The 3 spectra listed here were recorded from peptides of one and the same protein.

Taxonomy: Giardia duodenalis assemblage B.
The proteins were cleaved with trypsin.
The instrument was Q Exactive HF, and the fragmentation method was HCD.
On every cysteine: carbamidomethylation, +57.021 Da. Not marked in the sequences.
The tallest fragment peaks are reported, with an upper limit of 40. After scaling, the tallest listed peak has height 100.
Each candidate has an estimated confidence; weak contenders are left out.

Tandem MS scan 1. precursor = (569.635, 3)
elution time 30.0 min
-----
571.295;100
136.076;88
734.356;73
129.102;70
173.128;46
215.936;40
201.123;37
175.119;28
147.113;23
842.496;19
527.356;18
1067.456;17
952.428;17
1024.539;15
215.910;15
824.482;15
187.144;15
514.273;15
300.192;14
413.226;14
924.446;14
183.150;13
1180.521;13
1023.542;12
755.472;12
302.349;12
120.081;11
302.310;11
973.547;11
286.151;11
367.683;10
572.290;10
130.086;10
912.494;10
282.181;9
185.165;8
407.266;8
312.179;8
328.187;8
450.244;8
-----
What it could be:
1. KVTVVLDSMYGTTHR (confidence 0.99)
Peak identities: 175.12 [y1], 312.18 [y2], 413.23 [y3], 514.27 [y4], 571.30 [y5], 286.15 [y5^2+], 734.36 [y6], 367.68 [y6^2+], 952.43 [y8], 1067.46 [y9], 527.36 [b5], 755.47 [b7], 842.50 [b8], 973.55 [b9], 824.48 [b8-H2O], 173.13 [VT-CO internal], 201.12 [VT internal], 282.18 [VTV-H2O internal], 300.19 [VTV internal], 328.19 [VLD internal], 136.08 [Y immonium]

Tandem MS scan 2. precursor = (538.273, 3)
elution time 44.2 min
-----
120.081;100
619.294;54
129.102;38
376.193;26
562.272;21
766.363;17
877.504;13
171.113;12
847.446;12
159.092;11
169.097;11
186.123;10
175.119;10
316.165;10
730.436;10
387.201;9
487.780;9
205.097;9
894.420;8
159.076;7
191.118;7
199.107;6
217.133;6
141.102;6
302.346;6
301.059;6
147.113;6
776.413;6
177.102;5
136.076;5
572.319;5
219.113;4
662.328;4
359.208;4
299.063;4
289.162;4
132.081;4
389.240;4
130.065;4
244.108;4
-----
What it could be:
1. GKPAFAFGAFGWSNR (confidence 0.99)
Peak identities: 175.12 [y1], 289.16 [y2], 376.19 [y3], 562.27 [y4], 619.29 [y5], 766.36 [y6], 894.42 [y8], 186.12 [b2], 572.32 [b6], 776.41 [b8], 847.45 [b9], 169.10 [b2-NH3], 177.10 [FG-CO internal], 191.12 [AF-CO internal], 205.10 [FG internal], 219.11 [AF internal], 244.11 [GW internal], 316.17 [PAF internal], 387.20 [PAFA internal], 120.08 [F immonium], 159.09 [W immonium]

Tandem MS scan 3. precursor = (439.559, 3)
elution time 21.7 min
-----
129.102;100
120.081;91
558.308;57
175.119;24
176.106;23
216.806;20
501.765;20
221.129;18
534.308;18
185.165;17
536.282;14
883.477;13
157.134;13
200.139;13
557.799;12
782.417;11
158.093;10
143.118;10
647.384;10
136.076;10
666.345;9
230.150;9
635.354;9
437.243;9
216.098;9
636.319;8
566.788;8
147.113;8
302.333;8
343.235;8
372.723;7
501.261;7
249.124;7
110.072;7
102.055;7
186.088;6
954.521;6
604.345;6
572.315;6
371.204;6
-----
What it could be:
1. FTNATFVCTKK (confidence 0.99)
Peak identities: 147.11 [y1], 536.28 [y4], 635.35 [y5], 782.42 [y6], 883.48 [y7], 954.52 [y8], 249.12 [b2], 129.10 [y1-H2O], 221.13 [a2], 120.08 [F immonium]

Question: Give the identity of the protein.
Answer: A-type flavoprotein lateral transfer candidate (QR46_4521, A0A132NN50).

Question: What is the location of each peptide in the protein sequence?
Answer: FTNATFVCTKK (84-94), KVTVVLDSMYGTTHR (241-255), GKPAFAFGAFGWSNR (324-338).

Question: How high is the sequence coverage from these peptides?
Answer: Sequence coverage is 10% (41 of 397 residues).